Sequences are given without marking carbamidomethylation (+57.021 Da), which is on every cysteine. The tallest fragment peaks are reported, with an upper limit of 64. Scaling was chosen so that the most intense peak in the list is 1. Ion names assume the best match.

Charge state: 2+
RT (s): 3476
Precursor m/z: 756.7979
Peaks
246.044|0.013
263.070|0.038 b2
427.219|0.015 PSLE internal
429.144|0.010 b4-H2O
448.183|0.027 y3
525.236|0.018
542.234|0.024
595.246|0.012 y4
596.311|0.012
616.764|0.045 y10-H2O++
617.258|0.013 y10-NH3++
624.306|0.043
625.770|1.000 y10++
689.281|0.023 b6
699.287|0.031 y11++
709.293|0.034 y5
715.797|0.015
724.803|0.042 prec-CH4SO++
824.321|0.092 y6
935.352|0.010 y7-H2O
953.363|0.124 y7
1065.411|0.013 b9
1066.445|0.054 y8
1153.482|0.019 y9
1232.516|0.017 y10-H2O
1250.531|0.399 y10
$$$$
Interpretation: DM[Oxidation]PSLEDNFYEH 99%
Elemental formula: C65H89N15O25S; Error: -4.1 ppm; Bond coverage: 9 of 11; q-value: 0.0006; Protein's organism: Plasmodium falciparum; Neutral mass: 1511.581 Da; Specificity: one end was not made by the enzyme; Order not shown by the fragments: Y10-H12

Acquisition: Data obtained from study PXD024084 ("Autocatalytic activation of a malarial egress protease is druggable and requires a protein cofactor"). In terms of species, the sample is from Plasmodium falciparum 3D7. Sample details: material: schizonts (in human erythrocytes); extract: anti-HA immunoprecipitate, SDS-PAGE gel band; fraction: gel band J. The proteins had been digested by trypsin. MS2 spectra: CID, acquired on Orbitrap Fusion Lumos.